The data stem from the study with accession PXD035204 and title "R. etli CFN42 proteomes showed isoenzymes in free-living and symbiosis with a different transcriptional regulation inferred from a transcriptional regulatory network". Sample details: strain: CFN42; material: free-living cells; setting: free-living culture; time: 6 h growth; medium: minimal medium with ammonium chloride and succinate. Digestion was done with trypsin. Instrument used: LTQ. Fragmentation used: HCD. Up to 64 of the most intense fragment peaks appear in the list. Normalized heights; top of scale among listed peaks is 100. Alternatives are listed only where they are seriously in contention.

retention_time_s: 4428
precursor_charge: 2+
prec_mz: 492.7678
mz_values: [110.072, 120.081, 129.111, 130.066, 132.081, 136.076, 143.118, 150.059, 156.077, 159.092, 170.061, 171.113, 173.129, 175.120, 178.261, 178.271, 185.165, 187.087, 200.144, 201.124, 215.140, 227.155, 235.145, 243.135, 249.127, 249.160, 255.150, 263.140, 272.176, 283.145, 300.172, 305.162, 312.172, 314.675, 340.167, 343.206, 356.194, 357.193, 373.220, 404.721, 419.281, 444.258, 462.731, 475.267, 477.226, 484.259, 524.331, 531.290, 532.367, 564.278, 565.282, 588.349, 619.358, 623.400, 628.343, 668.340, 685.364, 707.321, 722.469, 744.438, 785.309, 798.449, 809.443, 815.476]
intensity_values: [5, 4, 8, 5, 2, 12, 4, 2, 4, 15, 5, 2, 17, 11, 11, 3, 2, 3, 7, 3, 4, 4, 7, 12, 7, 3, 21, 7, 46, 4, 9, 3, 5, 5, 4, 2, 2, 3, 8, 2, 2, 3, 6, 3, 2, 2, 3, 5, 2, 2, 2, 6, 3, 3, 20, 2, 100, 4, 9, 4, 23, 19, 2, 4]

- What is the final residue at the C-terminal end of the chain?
  Arginine, symbol R.

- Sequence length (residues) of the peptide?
  The peptide has 9 residues.

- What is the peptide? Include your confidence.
  WLGPSAPTR 99%

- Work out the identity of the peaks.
  m/z 159.09: immonium W
m/z 175.12: y(1)
m/z 272.18: a(2)
m/z 300.17: b(2)
m/z 314.68: y(6) 2+
m/z 356.19: y(3)-NH3
m/z 357.19: b(3)
m/z 373.22: y(3)
m/z 444.26: y(4)
m/z 484.26: prec-NH3 2+
m/z 531.29: y(5)
m/z 628.34: y(6)
m/z 668.34: y(7)-NH3
m/z 685.36: y(7)
m/z 798.45: y(8)
Looks chimeric with: GLAGVIATQR, 2+, precursor 493.29. Ions: b(2) 171.11, y(4) 475.27, y(5) 588.35, y(7) 744.44, y(8) 815.48